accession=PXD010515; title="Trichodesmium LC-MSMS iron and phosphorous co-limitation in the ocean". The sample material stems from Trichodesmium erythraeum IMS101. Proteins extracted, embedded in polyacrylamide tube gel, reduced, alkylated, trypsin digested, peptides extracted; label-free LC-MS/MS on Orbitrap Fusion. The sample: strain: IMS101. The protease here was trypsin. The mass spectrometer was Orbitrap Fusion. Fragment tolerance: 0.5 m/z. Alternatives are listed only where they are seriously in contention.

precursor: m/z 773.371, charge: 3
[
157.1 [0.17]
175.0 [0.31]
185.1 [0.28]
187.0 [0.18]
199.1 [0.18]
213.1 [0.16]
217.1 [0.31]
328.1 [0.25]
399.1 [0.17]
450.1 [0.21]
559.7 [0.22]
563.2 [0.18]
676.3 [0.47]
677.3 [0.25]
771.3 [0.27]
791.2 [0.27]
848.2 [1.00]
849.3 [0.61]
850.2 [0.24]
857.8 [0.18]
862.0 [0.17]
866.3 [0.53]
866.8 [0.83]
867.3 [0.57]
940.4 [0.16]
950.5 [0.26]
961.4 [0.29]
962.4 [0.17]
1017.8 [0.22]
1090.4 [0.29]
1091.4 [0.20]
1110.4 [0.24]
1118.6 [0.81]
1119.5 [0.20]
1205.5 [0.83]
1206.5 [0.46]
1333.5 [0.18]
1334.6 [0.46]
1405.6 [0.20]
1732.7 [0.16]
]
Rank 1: VGEGPFPTEAKDEIGDLLC[Carbamidomethyl]DR [99%]
PTMs: carbamidomethylation on C19
Elemental formula: C99H156N26O36S
Matched intensity: 56%
Protein: Adenylosuccinate synthetase (purA, Q10ZD0)
Measured neutral mass: 2317.091 Da
Residues the ladder does not order: E3-P5, P7-A10, C19-D20
Peak labels: {"157.1": "b2", "175.0": "y1", "450.1": "y3", "563.2": "y4", "676.3": "y5", "677.3": "y5 isotope", "791.2": "y6", "848.2": "y7", "849.3": "y7 isotope", "857.8": "y15-NH3^2+ or y15-H2O^2+", "866.8": "y15^2+", "940.4": "y16^2+", "961.4": "y8", "962.4": "y8 isotope", "1090.4": "y9", "1091.4": "y9 isotope", "1110.4": "y20^2+", "1205.5": "y10", "1206.5": "y10 isotope", "1333.5": "y11"}